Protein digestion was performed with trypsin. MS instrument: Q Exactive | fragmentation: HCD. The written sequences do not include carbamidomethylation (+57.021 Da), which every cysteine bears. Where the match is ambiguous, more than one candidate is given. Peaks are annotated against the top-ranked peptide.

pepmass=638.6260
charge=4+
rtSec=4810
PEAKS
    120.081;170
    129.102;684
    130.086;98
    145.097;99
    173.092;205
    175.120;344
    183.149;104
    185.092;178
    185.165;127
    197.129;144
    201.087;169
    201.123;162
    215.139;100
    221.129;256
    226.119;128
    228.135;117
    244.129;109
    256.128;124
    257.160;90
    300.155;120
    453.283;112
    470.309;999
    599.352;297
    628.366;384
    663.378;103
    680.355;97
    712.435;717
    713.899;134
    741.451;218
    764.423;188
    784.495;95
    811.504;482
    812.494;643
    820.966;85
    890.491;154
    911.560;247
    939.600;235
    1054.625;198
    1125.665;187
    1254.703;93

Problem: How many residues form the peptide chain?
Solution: Residue count: 24.

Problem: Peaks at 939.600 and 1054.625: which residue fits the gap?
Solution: Here the gap is 115.025, a match for aspartate (D) with its residue mass of 115.027.

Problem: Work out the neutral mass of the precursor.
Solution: Using (m/z − 1.00728) × 4, the mass is 2550.475 Da.

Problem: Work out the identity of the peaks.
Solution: 175.120 (y(1) +R), 470.309 (y(4) +PVV), 599.352 (y(5) +E), 712.435 (y(6) +L), 811.504 (y(7) +V), 939.600 (y(8) +K), 1054.625 (y(9) +D), 1125.665 (y(10) +A), 1254.703 (y(11) +E), 663.378 (y(12)^2 +A), 764.423 (y(14)^2 +TT), 820.966 (y(15)^2 +L), 628.366 (b(6)), 741.451 (b(7) +L), 812.494 (b(8) +A), 911.560 (b(9) +V), 257.160 (y(2)-NH3), 453.283 (y(4)-NH3), 784.495 (a(8)), 145.097 (int TA-CO), 173.092 (int TA), 197.129 (int PV), 201.087 (int AE), 201.123 (int IS), 215.139 (int LT), 244.129 (int DK), 300.155 (int IAD)

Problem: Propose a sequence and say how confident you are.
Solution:
- KISIADLAVLTTAEADKVLEPVVR (99%)